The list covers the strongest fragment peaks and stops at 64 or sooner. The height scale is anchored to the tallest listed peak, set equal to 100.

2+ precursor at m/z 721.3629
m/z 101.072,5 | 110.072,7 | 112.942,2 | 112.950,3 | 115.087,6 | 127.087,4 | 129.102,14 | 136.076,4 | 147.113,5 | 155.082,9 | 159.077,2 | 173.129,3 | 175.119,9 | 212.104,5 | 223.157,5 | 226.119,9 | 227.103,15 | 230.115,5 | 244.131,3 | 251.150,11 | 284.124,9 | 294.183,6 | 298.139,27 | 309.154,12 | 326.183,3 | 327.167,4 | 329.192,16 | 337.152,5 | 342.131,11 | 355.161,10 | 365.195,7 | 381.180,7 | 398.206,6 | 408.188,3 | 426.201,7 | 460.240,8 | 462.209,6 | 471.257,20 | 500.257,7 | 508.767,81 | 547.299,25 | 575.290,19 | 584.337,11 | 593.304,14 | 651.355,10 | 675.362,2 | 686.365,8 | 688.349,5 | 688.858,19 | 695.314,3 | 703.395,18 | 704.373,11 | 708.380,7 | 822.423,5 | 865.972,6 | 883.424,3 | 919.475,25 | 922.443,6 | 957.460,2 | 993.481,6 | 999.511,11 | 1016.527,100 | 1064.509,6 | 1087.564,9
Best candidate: AGPEAPPNGPPQPGR
Confidence: 99%
Other contenders: n/a
Mods: none; Precursor mass error: +0.2 ppm; Matched intensity: 57%; Bond coverage: 9 of 14; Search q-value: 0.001; Observed mass: 1440.711 Da; Order not shown by the fragments: A1-P3, P10-Q12, P13-G14
Assigned peaks: 1016.53 = y10 | 508.77 = y10(2+) | 298.14 = int PEA | 919.48 = y9 | 329.19 = y3 | 227.10 = int PE | 309.15 = int PPN | 355.16 = b4 | 651.36 = y6 | 1087.56 = y11 | 155.08 = int GP | 226.12 = b3 | 284.12 = int GPE | 175.12 = y1 | 460.24 = y9(2+) | 426.20 = b5 | 708.38 = y7 | 500.26 = y10-NH3(2+) | 398.21 = a5 | 822.42 = y8 | 101.07 = a2 | 212.10 = int PN | 337.15 = b4-H2O | 127.09 = int GP-CO | 327.17 = a4 | 408.19 = b5-H2O

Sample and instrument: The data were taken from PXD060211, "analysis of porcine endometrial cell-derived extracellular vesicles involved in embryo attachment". Species of origin: Sus scrofa domesticus. Conditions of this sample: strain: primary endometrial cells; material: extracellular vesicles from cell culture medium; medium: DMEM without fetal bovine serum. The sample was digested using trypsin. MS/MS acquired on Q Exactive.